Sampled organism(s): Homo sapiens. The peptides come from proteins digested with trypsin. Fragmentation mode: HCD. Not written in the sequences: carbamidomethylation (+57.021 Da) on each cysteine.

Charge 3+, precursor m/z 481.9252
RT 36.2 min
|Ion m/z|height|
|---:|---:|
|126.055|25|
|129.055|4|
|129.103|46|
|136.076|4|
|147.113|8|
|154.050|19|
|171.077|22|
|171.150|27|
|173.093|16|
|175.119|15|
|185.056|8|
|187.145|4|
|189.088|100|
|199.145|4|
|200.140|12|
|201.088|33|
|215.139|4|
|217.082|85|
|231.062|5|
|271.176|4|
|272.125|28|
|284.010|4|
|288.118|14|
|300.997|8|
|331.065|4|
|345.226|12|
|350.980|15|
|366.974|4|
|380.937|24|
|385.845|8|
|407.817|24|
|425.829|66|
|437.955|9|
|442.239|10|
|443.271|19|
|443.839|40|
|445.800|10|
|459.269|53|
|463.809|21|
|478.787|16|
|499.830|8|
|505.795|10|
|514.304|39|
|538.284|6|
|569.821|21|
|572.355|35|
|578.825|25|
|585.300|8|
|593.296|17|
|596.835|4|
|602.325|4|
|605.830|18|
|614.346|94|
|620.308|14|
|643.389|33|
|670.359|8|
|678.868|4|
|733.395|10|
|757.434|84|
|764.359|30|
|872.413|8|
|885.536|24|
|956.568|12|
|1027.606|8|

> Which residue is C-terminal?
R = arginine.

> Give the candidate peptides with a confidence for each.
SEAEAAKNALNGIR
How sure: 99%

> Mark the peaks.
y1+ at 175.119; y3+ at 345.226; y4+ at 459.269; y5+ at 572.355; y6+ at 643.389; y7+ at 757.434; y8+ at 885.536; y8++ at 443.271; y9+ at 956.568; y9++ at 478.787; y10+ at 1027.606; y10++ at 514.304; y11++ at 578.825; y12++ at 614.346; y13++ at 678.868; b2+ at 217.082; b3+ at 288.118; b9+ at 872.413; y2-NH3+ at 271.176; y4-NH3+ at 442.239; y10-NH3++ at 505.795; y11-H2O++ at 569.821; y12-NH3++ at 605.830; y13-NH3++ at 670.359; a2+ at 189.088; int. EA-CO at 173.093; int. AK at 200.140; int. EA at 201.088; int. AEA at 272.125

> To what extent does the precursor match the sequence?
The deviation from the calculated m/z of 481.9232 is +4.2 ppm.

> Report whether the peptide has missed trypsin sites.
1 left uncut: after K7.

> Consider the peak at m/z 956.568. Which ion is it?
The peak at m/z 956.568 belongs to y9+, i.e. the last 9 residues (AKNALNGIR), charge 1+.